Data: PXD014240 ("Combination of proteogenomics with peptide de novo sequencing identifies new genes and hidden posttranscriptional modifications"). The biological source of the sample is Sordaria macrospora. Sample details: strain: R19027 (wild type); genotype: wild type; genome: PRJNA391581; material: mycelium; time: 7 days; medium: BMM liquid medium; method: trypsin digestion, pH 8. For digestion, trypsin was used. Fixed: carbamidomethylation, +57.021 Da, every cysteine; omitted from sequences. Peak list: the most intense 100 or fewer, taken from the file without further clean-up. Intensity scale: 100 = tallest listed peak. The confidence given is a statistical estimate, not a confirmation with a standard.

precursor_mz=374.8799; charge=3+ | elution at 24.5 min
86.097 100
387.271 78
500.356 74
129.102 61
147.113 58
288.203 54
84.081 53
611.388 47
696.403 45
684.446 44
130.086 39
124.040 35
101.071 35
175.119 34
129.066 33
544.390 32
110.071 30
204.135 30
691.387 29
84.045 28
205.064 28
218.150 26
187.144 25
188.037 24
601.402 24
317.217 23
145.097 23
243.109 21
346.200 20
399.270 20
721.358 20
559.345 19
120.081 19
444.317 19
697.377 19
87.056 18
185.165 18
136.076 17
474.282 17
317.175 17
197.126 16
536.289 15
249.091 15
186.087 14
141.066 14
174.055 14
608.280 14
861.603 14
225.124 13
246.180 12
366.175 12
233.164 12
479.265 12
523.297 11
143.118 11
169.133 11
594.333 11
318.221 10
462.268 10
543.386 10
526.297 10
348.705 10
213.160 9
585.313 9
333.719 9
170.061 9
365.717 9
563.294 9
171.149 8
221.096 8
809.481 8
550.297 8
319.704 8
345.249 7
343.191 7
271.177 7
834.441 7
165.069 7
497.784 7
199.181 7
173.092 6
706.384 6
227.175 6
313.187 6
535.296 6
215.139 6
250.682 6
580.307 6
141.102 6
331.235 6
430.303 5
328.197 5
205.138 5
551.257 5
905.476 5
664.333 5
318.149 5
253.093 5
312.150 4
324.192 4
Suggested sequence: AGANIHDIIAK (0.99)
Modified residues: none
Calculated mass: 1121.6193 Da
Mass error: -1.3 ppm
Matched intensity: 33%
Cleavages seen: 10 of 10
Source protein: Protein phosphatase 2C homolog 2 (SMACR_06516, A0A8S8ZGC1)
Residues: 79-89
Taxon: Sordaria macrospora
Precursor neutral mass: 1121.618 Da
Termini: one end was not made by the enzyme
Order not shown by the fragments: none
Annotated peaks:
| m/z | ion |
|---|---|
| 84.081 | imm K-NH3 |
| 86.097 | imm L/I |
| 87.056 | imm N |
| 101.071 | a2 |
| 110.071 | imm H |
| 129.066 | b2 |
| 129.102 | y1-H2O |
| 130.086 | y1-NH3 |
| 147.113 | y1 |
| 218.150 | y2 |
| 243.109 | int(GAN) |
| 331.235 | y3 |
| 348.705 | y6 2+ |
| 366.175 | int(IHD) |
| 444.317 | y4 |
| 462.268 | y8 2+ |
| 497.784 | y9 2+ |
| 526.297 | y10 2+ |
| 559.345 | y5 |
| 696.403 | y6 |
| 809.481 | y7 |
| 905.476 | b9 |